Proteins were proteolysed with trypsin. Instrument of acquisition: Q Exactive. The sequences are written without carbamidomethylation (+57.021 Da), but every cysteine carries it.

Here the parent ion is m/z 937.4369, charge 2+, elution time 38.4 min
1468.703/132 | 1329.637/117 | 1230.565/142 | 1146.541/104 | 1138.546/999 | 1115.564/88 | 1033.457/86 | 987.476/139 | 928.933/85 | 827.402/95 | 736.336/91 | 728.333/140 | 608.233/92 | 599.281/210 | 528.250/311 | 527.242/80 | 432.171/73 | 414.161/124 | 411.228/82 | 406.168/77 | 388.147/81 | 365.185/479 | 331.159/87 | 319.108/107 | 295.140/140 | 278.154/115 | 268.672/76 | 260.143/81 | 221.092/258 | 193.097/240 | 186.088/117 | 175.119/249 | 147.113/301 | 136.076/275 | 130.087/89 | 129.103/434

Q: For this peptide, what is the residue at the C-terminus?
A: It is lysine (K).

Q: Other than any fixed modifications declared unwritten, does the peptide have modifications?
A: No.

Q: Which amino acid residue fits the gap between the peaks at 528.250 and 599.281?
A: Delta = 71.031; match: alanine (A) (residue mass 71.037).

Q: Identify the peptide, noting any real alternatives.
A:
  GYGQSDKPEAIEAYSMK	0.99

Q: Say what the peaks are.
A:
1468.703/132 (y13) | 1329.637/117 (?) | 1230.565/142 (?) | 1146.541/104 (b11) | 1138.546/999 (y10) | 1115.564/88 (?) | 1033.457/86 (b10) | 987.476/139 (?) | 928.933/85 (precursor-NH3++) | 827.402/95 (y15++) | 736.336/91 (b7) | 728.333/140 (y6) | 608.233/92 (b6) | 599.281/210 (y5) | 528.250/311 (y4) | 527.242/80 (?) | 432.171/73 (?) | 414.161/124 (?) | 411.228/82 (?) | 406.168/77 (b4) | 388.147/81 (internal GQSD) | 365.185/479 (y3) | 331.159/87 (internal SDK) | 319.108/107 (?) | 295.140/140 (?) | 278.154/115 (y2) | 268.672/76 (?) | 260.143/81 (y2-H2O) | 221.092/258 (b2) | 193.097/240 (a2) | 186.088/117 (internal GQ) | 175.119/249 (?) | 147.113/301 (y1) | 136.076/275 (imm. Y) | 130.087/89 (y1-NH3) | 129.103/434 (y1-H2O)

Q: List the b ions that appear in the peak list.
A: b2, b4, b6, b7, b10 and b11.

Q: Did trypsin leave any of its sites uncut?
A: Zero missed sites.

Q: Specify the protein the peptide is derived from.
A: Epoxide hydrolase (MXAN_1644, Q1DBS7), residues 61 to 77.

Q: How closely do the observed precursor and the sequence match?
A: Calc. m/z 937.4355, error +1.5 ppm.